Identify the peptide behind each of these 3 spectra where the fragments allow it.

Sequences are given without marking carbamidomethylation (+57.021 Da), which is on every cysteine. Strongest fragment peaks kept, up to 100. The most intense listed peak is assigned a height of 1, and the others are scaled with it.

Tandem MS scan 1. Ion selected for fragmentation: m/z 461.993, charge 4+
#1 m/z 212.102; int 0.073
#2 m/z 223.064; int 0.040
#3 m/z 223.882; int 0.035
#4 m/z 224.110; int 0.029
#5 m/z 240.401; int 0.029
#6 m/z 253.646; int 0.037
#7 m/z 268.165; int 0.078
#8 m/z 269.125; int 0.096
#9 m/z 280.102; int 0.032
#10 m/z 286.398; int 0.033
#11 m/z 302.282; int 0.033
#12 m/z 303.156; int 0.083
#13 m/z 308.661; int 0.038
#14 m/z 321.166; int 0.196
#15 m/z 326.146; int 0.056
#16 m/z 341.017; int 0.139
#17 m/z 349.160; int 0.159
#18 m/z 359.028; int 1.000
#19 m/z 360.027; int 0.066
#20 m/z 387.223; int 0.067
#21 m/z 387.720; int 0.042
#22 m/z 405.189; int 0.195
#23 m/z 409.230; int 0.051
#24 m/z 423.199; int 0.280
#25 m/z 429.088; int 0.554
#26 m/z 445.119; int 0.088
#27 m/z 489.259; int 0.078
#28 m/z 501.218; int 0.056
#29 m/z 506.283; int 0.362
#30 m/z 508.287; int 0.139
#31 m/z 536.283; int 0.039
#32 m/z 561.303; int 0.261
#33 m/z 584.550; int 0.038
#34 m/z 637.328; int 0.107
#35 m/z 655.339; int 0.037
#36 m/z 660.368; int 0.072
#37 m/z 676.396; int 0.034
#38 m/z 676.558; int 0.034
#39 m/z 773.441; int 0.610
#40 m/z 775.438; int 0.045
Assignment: PGGGPGLSTPGGHPK(ac)PPHR (confident, 99%)
PTMs: acetylation on K15
Theoretical neutral mass: 1843.9442 Da
Bonds covered: 9 of 18
Labelled peaks:
| m/z | ion |
|---|---|
| 212.102 | b(3) |
| 253.646 | y(4) 2+ |
| 268.165 | int(PK(ac)) |
| 269.125 | b(4) |
| 349.160 | int(PGGH) |
| 387.223 | y(6) 2+ |
| 405.189 | b(6)-H2O |
| 409.230 | y(3) |
| 423.199 | b(6) |
| 489.259 | y(4)-NH3 |
| 506.283 | y(4) |
| 508.287 | a(7) |
| 536.283 | b(7) |
| 561.303 | y(10) 2+ |
| 655.339 | y(12) 2+ |
| 676.396 | y(5) |
| 773.441 | y(6) |

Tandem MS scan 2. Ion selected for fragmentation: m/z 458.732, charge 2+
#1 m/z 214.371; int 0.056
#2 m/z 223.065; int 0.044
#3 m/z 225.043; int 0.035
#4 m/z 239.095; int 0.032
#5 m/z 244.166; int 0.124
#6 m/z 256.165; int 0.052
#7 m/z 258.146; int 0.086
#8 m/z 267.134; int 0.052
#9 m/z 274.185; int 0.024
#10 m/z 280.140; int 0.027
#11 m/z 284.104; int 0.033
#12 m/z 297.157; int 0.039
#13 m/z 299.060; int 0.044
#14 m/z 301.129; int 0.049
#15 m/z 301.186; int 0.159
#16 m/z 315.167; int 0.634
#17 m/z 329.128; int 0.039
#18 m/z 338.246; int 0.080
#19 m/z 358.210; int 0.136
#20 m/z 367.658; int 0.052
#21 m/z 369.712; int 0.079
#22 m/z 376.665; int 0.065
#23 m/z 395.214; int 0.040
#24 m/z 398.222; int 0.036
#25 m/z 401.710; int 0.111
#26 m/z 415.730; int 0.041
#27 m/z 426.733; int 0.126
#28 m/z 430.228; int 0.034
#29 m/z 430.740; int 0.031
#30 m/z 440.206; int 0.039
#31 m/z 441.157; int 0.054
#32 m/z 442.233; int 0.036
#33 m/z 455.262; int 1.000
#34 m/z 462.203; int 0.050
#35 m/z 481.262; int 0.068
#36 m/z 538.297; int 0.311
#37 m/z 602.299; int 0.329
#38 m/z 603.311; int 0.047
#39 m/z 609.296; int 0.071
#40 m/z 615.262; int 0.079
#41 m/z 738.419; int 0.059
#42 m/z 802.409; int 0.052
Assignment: GGK(lac)M(ox)PGGPK (probable, 90%)
PTMs: lactylation on K3 and oxidation on M4
Theoretical neutral mass: 915.4484 Da
Bonds covered: 6 of 8
Labelled peaks:
| m/z | ion |
|---|---|
| 244.166 | y(2) |
| 258.146 | int(GK(lac)) |
| 297.157 | b(3)-H2O |
| 301.186 | y(3) |
| 315.167 | b(3) |
| 358.210 | y(4) |
| 369.712 | y(7)-CH4SO 2+ |
| 401.710 | y(7) 2+ |
| 426.733 | prec-CH4SO 2+ |
| 455.262 | y(5) |
| 462.203 | b(4) |
| 538.297 | y(6)-CH4SO |
| 602.299 | y(6) |
| 609.296 | b(7)-CH4SO |
| 738.419 | y(7)-CH4SO |
| 802.409 | y(7) |

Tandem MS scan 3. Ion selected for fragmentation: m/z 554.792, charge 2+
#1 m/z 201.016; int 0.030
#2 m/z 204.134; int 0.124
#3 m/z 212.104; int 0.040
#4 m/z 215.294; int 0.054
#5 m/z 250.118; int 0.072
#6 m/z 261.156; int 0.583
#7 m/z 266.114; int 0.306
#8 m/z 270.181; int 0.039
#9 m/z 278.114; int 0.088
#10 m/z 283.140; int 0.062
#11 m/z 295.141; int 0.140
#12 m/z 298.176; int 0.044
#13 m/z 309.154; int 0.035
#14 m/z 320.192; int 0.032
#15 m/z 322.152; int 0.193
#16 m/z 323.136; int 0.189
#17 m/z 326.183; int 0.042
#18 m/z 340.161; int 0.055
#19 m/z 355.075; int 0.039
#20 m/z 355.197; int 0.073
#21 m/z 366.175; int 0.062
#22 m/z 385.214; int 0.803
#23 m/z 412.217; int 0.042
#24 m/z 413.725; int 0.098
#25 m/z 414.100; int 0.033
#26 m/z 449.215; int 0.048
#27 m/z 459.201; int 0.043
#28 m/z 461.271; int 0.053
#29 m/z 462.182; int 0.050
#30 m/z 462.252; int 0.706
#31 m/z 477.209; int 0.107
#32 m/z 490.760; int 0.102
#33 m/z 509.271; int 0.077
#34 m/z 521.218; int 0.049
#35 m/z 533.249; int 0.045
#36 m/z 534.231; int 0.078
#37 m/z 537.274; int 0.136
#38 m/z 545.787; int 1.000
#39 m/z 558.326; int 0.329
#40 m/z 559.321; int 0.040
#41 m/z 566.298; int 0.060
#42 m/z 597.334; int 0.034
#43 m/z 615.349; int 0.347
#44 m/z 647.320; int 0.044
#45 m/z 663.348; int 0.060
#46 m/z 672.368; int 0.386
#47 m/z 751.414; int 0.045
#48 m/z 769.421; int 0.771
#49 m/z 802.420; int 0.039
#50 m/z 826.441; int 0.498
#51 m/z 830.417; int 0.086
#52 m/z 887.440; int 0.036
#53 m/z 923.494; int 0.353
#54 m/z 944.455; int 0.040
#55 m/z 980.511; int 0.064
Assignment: QGPGPGGPK(lac)GGK (likely, 75%); or another sequence or form (unlikely, 25%)
Labelled peaks:
| m/z | ion |
|---|---|
| 204.134 | y(2) |
| 212.104 | int(GPG) |
| 261.156 | y(3) |
| 266.114 | b(3)-NH3 |
| 270.181 | int(PK(lac)-CO) |
| 283.140 | b(3) |
| 298.176 | int(PK(lac)) |
| 309.154 | int(GPGP) |
| 322.152 | b(4)-H2O |
| 323.136 | b(4)-NH3 |
| 340.161 | b(4) |
| 355.197 | int(GPK(lac)) |
| 366.175 | int(PGPGG) |
| 385.214 | y(8) 2+ |
| 412.217 | int(GGPK(lac)) |
| 413.725 | y(9) 2+ |
| 461.271 | y(4) |
| 462.252 | y(10) 2+ |
| 477.209 | b(6)-NH3 |
| 490.760 | y(11) 2+ |
| 509.271 | int(PGGPK(lac)) |
| 533.249 | b(7)-H2O |
| 534.231 | b(7)-NH3 |
| 545.787 | prec-H2O 2+ |
| 558.326 | y(5) |
| 615.349 | y(6) |
| 672.368 | y(7) |
| 769.421 | y(8) |
| 826.441 | y(9) |
| 830.417 | b(9)-H2O |
| 887.440 | b(10)-H2O |
| 923.494 | y(10) |
| 944.455 | b(11)-H2O |
| 980.511 | y(11) |

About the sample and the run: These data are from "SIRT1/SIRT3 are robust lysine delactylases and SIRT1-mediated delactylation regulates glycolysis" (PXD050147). The sample was obtained from Homo sapiens. Digestion: trypsin. Fragment spectra were generated by HCD and measured on Q Exactive HF.